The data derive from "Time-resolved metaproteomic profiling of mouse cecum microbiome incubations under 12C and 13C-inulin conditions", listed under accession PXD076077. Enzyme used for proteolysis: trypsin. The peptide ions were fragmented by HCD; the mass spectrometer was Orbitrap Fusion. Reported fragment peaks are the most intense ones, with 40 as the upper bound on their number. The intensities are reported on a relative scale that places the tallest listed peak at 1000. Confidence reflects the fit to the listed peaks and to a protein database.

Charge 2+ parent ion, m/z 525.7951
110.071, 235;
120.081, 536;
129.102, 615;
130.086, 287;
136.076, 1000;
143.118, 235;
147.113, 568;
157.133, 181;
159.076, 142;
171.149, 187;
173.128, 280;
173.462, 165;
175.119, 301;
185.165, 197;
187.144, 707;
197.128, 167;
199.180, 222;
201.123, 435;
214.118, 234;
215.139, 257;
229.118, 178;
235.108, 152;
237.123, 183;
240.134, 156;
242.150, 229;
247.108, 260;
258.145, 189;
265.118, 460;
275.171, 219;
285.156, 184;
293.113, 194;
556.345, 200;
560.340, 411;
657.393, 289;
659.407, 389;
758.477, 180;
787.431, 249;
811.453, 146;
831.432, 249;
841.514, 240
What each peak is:
147.113	y1 +K
275.171	y2 +Q
560.340	y5 +TAI
659.407	y6 +V
758.477	y7 +V
293.113	b2 +EY
129.102	y1-H2O
130.086	y1-NH3
258.145	y2-NH3
265.118	a2
136.076	imm(Y)
Candidate: EYVVTAIQK
Assignment confidence: very strong
Modifications: none | Formula: C48H79N11O15 | Calculated mass: 1049.5757 Da | Error: -0.1 ppm | Bonds covered: 5 of 8 | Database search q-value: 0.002 | Precursor neutral mass: 1049.576 Da | Stretches of unproven order: E1-Y2, T5-I7